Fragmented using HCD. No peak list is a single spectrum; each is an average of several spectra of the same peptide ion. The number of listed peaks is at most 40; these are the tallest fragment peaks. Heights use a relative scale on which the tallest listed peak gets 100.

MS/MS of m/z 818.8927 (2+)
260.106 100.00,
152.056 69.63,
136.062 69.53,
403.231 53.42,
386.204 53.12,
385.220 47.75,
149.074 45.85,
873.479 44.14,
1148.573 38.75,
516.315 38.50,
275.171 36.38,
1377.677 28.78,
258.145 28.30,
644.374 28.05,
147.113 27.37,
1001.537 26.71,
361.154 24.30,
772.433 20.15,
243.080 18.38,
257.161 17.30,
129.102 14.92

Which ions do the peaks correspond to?
147.113 (y1+), 275.171 (y2+), 403.231 (y3+), 516.315 (y4+), 644.374 (y5+), 772.433 (y6+), 873.479 (y7+), 1001.537 (y8+), 1148.573 (y9+), 1377.677 (y11+), 260.106 (b2+), 361.154 (b3+), 129.102 (y1-H2O+), 257.161 (y2-H2O+), 258.145 (y2-NH3+), 385.220 (y3-H2O+), 386.204 (y3-NH3+), 243.080 (b2-NH3+)

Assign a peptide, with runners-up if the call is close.
MQTQM(ox)QTQQIQQK 0.99

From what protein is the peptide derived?
Uncharacterized protein YhhA (yhhA, P0ADX7), residues 39 to 51.